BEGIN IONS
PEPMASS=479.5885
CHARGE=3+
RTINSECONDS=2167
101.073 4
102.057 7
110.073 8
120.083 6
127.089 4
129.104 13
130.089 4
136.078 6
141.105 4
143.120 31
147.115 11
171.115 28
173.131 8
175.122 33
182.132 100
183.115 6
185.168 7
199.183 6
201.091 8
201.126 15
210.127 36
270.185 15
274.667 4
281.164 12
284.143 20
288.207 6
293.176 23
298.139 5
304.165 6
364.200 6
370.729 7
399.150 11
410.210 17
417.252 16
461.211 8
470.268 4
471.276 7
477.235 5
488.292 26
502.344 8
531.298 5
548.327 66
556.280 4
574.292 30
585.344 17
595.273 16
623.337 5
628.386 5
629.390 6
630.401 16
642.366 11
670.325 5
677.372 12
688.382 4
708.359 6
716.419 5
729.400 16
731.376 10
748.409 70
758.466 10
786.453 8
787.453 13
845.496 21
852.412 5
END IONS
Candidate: C(cam)THPVLSGPAIER [0.95]; or C(cam)THPVLSGPALER [0.05]
I/L variants: identical fragment masses.
Elemental formula: C61H101N19O19S; Monoisotopic mass: 1435.7242 Da; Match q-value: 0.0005; Cleavage: one end was not made by the enzyme
Peak assignments, assuming the first: 102.057 (imm. E) | 110.073 (imm. H) | 175.122 (y1) | 293.176 (y5^2+) | 298.139 (b5^2+) | 304.165 (y2) | 399.150 (b3) | 417.252 (y3) | 471.276 (y9^2+) | 488.292 (y4) | 585.344 (y5) | 595.273 (b5) | 642.366 (y6) | 708.359 (b6) | 729.400 (y7) | 852.412 (b8)

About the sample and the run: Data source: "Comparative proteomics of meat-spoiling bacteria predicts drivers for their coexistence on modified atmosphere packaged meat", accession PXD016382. Sample conditions: material: bacterial cells; medium: meat simulation medium; time: exponential growth phase. The protein sample was treated with trypsin for digestion. Mass spectrometer: Q Exactive HF-X. Fragmentation method: HCD.